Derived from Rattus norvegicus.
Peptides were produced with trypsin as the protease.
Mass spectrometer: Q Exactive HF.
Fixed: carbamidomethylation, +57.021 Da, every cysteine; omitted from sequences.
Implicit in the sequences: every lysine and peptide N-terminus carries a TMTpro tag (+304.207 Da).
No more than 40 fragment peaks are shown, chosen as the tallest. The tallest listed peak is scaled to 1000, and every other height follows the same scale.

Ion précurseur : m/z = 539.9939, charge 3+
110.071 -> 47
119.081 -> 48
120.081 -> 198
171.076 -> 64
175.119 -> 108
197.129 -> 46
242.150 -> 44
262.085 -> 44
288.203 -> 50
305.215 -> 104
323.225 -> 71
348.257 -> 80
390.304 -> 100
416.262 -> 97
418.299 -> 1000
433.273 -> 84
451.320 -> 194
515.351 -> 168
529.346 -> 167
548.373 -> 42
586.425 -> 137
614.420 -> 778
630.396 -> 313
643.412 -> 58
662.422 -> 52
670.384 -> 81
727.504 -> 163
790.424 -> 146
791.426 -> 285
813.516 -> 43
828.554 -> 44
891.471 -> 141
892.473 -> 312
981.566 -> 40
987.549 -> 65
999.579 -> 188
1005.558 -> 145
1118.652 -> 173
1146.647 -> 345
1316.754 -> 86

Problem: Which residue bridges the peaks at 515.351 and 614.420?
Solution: It works out to 99.069, which fits valine (V) (residue mass 99.068).

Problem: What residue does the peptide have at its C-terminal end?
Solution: It is arginine (R).

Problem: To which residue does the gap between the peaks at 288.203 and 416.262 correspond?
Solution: The gap amounts to 128.059; the matching residue is glutamine (Q) at residue mass 128.059.

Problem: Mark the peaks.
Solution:
y1: 175.119
y2: 288.203
y3: 416.262
y4: 529.346
y5: 630.396
y6: 790.424
y7: 891.471
b1: 418.299
b2: 515.351
b3: 614.420
b4: 727.504
b5: 828.554
a1: 390.304
a3: 586.425
internal-PV: 197.129
internal-LQ: 242.150
internal-TC: 262.085
cleaved tag: 305.215

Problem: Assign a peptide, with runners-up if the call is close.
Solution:
1. LPVLTCTLQLR [0.99]

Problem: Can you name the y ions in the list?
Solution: y1, y2, y3, y4, y5, y6 and y7.

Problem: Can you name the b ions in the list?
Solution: b1, b2, b3, b4 and b5.